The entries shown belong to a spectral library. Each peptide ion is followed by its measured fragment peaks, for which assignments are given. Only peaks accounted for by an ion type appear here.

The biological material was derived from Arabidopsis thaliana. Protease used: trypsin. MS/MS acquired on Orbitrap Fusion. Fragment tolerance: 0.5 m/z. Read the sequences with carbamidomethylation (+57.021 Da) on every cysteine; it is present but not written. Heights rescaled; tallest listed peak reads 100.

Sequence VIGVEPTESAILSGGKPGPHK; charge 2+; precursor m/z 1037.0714
picco 129.2: 26 = y1-H2O
picco 185.1: 30 = a2
picco 213.2: 25 = b2
picco 242.1: 33 = a3
picco 270.1: 63 = b3
picco 284.3: 42 = y2
picco 535.3: 35 = y5
picco 777.4: 28 = y8
picco 788.4: 80 = y16²⁺
picco 853.1: 52 = y17²⁺
picco 931.2: 100 = y19²⁺
picco 977.6: 59 = y10
picco 1027.9: 53 = precursor-H2O²⁺
picco 1161.6: 32 = y12
picco 1248.5: 41 = y13
picco 1249.7: 29 = y13 isotope
picco 1575.9: 60 = y16
picco 1576.9: 61 = y16 isotope
P(correct): 99%

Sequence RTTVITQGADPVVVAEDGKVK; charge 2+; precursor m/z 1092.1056
picco 129.2: 20 = a1 or y1-H2O
picco 431.4: 45 = y4
picco 432.4: 11 = y4 isotope
picco 546.5: 6 = y5
picco 571.4: 12 = b5
picco 719.6: 8 = b14²⁺
picco 755.1: 10 = b15²⁺
picco 800.7: 17 = b7
picco 845.4: 14 = y8
picco 969.9: 15 = b19²⁺
picco 1043.6: 100 = y10 or b10
picco 1083.5: 74 = precursor-H2O²⁺
picco 1140.7: 74 = y11
picco 1141.7: 32 = y11 isotope
picco 1239.8: 13 = b12
picco 1338.9: 12 = b13
picco 1339.9: 10 = b13 isotope
picco 1437.9: 14 = b14
picco 1638.1: 7 = b16
picco 1753.0: 12 = b17
P(correct): 99%